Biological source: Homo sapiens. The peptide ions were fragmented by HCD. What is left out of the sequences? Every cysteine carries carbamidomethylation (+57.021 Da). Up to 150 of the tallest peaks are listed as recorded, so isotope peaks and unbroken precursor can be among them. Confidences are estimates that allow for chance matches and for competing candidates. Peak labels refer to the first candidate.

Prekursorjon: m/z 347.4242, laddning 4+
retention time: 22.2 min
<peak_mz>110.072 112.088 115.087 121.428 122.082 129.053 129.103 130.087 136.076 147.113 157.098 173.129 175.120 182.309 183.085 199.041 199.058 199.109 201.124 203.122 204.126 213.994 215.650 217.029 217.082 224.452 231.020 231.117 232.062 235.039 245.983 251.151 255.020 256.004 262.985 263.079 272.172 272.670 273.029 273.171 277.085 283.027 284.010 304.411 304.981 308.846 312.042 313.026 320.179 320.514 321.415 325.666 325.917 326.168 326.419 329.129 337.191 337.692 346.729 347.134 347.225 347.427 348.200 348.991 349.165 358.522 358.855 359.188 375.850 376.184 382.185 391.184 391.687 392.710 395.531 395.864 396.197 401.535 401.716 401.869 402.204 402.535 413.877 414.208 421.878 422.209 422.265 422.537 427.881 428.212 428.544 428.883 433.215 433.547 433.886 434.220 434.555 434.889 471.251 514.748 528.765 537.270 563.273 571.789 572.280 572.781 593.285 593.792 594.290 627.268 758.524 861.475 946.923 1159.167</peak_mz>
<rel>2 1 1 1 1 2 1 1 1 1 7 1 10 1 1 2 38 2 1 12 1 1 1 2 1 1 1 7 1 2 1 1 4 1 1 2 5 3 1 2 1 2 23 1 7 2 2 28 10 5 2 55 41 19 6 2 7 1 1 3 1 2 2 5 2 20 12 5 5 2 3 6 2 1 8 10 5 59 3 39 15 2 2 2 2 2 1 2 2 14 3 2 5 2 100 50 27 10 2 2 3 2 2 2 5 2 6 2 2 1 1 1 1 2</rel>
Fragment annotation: y1 at 175.120; y3(2+) at 215.650; y4(2+) at 272.670; y5(2+) at 337.191; y6(2+) at 401.716; y7(3+) at 320.179; y8(3+) at 358.522; y9(3+) at 401.535; y10(3+) at 433.886; y10(4+) at 325.666; y6-18(2+) at 392.710; y7-17(2+) at 471.251; y8-17(2+) at 528.765; y9-17(2+) at 593.285; a2 at 157.098; precursor(4+) at 347.427; imm. R-17 at 112.088; y4(2+)+i at 273.171; y7(3+)+i at 320.514; y10(4+)+i at 325.917; y10(4+)+2i at 326.168; y10(4+)+3i at 326.419; y5(2+)+i at 337.692; y8(3+)+i at 358.855; y8(3+)+2i at 359.188; y9(3+)+i at 401.869; y9(3+)+2i at 402.204; y9(3+)+3i at 402.535; y10(3+)+i at 434.220; y10(3+)+2i at 434.555; y10(3+)+3i at 434.889
Suggested sequence: SPEDREENVRR
Probability correct: 0.99
Molecular formula: C54H91N21O22
Monoisotopic mass: 1385.6648 Da
Bond coverage: 9 of 10
Neutral mass: 1385.668 Da